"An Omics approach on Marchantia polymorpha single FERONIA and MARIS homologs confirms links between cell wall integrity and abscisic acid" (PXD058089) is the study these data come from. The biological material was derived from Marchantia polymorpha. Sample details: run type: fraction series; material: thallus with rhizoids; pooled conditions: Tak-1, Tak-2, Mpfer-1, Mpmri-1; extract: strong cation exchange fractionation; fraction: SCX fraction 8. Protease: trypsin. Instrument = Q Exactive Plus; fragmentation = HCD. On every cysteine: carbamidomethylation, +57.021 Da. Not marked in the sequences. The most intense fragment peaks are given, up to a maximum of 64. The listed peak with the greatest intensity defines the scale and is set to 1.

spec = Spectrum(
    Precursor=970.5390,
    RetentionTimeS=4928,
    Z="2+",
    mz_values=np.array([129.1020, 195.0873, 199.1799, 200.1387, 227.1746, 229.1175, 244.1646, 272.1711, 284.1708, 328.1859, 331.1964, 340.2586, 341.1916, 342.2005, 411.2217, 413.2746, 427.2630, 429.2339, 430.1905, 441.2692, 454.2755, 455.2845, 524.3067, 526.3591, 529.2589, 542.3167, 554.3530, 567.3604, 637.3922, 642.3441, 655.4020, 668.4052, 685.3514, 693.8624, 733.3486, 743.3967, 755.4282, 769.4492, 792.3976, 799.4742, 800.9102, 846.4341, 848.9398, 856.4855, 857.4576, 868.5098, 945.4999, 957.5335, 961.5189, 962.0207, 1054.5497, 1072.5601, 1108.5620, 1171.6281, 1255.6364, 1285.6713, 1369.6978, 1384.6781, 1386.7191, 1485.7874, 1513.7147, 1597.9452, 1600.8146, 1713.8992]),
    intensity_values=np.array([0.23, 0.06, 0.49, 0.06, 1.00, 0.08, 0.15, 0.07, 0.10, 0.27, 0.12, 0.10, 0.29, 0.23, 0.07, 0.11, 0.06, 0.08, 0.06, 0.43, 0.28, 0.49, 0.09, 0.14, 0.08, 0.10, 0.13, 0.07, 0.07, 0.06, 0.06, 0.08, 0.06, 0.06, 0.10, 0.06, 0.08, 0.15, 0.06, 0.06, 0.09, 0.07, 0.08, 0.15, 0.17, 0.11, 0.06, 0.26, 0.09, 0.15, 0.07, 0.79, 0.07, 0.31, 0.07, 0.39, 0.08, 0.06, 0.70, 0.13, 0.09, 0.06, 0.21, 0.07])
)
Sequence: ILIDVTNVDTSTTILGHK 99%
Modified residues: none; Formula: C85H146N22O29; Mass error: +0.4 ppm; Cleavages seen: 14 of 17; Precursor neutral mass: 1939.063 Da
Fragment annotation: {"227.17": "b2", "1072.56": "y10", "1386.72": "y13", "199.18": "a2", "455.28": "b4", "441.27": "LIDV internal", "1285.67": "y12", "341.19": "y3", "454.28": "y4", "328.19": "IDV internal", "957.53": "y9", "129.10": "y1-H2O", "342.20": "LID internal", "1600.81": "y15", "857.46": "y16++", "769.45": "b7", "856.49": "y8", "962.02": "p-NH3++", "526.36": "a5", "554.35": "b5", "1485.79": "y14", "868.51": "b8", "284.17": "y2", "340.26": "b3", "800.91": "y15++", "848.94": "y16-NH3++", "229.12": "ID internal", "429.23": "IDVT internal", "1369.70": "y13-NH3", "668.41": "y6", "637.39": "b6-H2O", "1255.64": "b12-NH3", "567.36": "y5", "1054.55": "y10-H2O", "1713.90": "y16", "655.40": "b6", "693.86": "y13++", "743.40": "y14++", "792.40": "y15-NH3++", "685.35": "y13-NH3++", "430.19": "DVTN internal", "195.09": "GH internal"}
Further peaks fit a co-eluting peptide: KAQVEEFYVITWDSPK/2 at m/z 970.49, with b2 200.14, y2 244.16, y3 331.20, b4 427.26, y6 733.35, y7 846.43, y8 945.50, y9 1108.56, y11 1384.68, y12 1513.71